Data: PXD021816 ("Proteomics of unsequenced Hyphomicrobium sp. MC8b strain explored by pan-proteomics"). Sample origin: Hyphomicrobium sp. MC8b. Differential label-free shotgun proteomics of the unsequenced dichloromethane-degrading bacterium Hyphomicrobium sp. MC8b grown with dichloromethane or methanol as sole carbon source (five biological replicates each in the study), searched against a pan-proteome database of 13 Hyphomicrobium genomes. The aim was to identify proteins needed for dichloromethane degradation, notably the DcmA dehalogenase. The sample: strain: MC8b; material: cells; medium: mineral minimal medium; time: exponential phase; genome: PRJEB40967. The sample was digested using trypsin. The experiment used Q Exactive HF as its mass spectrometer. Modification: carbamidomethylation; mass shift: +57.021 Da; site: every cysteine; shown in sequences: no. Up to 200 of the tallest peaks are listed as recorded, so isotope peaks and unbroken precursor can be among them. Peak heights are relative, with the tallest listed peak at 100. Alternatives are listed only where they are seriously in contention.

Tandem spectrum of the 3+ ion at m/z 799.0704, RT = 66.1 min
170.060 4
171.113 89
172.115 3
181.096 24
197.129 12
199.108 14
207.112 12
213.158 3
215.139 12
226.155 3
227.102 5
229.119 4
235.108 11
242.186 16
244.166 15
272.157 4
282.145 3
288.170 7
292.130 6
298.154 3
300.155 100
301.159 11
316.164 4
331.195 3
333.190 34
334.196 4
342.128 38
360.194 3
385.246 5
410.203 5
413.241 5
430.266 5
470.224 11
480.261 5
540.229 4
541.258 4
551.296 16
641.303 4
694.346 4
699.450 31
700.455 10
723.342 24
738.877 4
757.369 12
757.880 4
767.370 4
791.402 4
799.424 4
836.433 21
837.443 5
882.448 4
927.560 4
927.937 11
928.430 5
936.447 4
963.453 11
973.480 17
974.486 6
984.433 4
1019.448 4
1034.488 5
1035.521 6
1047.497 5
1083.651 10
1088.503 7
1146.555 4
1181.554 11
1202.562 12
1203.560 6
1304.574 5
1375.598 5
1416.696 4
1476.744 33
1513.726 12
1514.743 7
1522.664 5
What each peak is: 333.190: y2, 480.261: y3, 551.296: y4, 723.342: y6, 836.433: y7, 973.480: y8, 1088.503: y9, 1202.562: y10, 1416.696: y12, 1513.726: y13, 757.369: y13²⁺, 927.937: y16²⁺, 171.113: b2, 300.155: b3, 413.241: b4, 882.448: b8, 316.164: y2-NH3, 410.203: y7-NH3²⁺, 282.145: b3-H2O, 272.157: a3, 385.246: a4, 181.096: internal PT-H2O, 197.129: internal TL-H2O, 199.108: internal PT, 215.139: internal TL, 226.155: internal KP, 227.102: internal PE, 229.119: internal VE, 242.186: internal IK, 342.128: internal PED, 470.224: internal KPED, 540.229: internal PEDPT, 541.258: internal PTLND, 172.115: b2 isotope, 301.159: b3 isotope, 334.196: y2 isotope, 837.443: y7 isotope, 974.486: y8 isotope, 1203.560: y10 isotope
Possible sequences:
1. AVEIKPEDPTLNDHLGDAFWK - 0.99
Mods: none; Calculated monoisotopic mass: 2394.1856 Da; Matched intensity: 68%; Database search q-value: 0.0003; Precursor neutral mass: 2394.189 Da; Residues the ladder does not order: A1-V2, P6-D8, T10-L11, G16-D17, W20-K21